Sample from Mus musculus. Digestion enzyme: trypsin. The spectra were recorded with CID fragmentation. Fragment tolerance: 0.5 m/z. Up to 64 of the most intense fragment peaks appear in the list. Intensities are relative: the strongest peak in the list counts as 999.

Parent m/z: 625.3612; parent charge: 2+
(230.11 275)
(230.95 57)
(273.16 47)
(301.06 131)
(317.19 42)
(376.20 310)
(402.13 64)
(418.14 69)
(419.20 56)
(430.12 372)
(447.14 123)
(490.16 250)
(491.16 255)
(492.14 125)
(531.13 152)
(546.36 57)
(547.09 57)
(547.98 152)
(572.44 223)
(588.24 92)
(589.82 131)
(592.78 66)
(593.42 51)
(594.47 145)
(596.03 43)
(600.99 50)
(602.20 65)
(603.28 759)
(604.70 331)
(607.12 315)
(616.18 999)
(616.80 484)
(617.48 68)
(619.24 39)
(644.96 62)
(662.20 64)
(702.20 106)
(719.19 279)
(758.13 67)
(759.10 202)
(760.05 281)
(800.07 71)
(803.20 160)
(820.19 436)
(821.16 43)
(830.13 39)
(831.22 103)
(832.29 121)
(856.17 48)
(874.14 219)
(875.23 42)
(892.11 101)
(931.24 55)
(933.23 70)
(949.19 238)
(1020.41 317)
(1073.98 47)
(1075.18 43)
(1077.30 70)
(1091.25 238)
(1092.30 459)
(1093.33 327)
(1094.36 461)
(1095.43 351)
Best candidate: [+229.1629]-AETGNTAK[+229.1629]
Confidence: 0.99
Could also be: none found
Monoisotopic mass: 1248.7080 Da
Bonds covered: 7 of 7
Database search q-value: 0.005
Source protein: Neuron navigator 3 (Nav3, Q80TN7)
Taxon: Mus musculus
Measured neutral mass: 1248.708 Da
Order not shown by the fragments: none
What each peak is: 616.18 -> precursor-H2O++ | 820.19 -> y6 | 430.12 -> b2 | 376.20 -> y1 | 719.19 -> y5 | 949.19 -> y7 | 874.14 -> b7 | 803.20 -> b6 | 547.98 -> y3 | 531.13 -> b3 | 301.06 -> b1 | 447.14 -> y2 | 702.20 -> b5 | 588.24 -> b4 | 662.20 -> y4 | 931.24 -> y7-H2O | 856.17 -> b7-H2O | 273.16 -> a1 | 821.16 -> y6 isotope | 875.23 -> b7 isotope